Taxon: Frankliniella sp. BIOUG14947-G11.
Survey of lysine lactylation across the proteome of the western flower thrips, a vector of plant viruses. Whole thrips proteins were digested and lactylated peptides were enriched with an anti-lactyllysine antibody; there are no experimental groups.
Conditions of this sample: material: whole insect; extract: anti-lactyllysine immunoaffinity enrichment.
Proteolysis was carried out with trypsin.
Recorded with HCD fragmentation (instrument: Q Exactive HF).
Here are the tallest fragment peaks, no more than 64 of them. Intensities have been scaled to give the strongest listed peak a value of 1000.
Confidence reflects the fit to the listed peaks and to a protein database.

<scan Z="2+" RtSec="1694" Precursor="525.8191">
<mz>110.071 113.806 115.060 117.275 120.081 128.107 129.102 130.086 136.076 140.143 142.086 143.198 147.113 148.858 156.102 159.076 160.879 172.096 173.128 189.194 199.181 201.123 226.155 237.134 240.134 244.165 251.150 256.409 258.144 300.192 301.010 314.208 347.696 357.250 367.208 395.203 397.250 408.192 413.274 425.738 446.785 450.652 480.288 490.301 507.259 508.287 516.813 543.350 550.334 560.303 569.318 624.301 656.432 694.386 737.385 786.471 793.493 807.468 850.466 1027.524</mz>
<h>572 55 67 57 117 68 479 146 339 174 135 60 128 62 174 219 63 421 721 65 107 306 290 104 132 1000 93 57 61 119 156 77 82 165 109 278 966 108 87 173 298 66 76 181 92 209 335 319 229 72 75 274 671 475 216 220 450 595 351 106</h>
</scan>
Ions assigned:
244.165 y2
397.250 y6^2
656.432 y5
807.468 b7
110.071 imm H
129.102 y1-18
694.386 b6
793.493 y6
516.813 precursor-18^2
543.350 y4
446.785 y7^2
226.155 y2-18
395.203 b4
550.334 int HIK[Carboxymethyl]L
159.076 b2
508.287 b5
490.301 y8^2
357.250 y3
130.086 y1-17
240.134 b3-18
147.113 y1
300.192 int IK[Carboxymethyl]
367.208 a4
237.134 int VH
251.150 int HI
413.274 int IK[Carboxymethyl]L
347.696 b6^2
258.144 b3
Proposed peptide: ASVHIK[Carboxymethyl]LPK (moderate, 75%)
Neutral mass: 1049.624 Da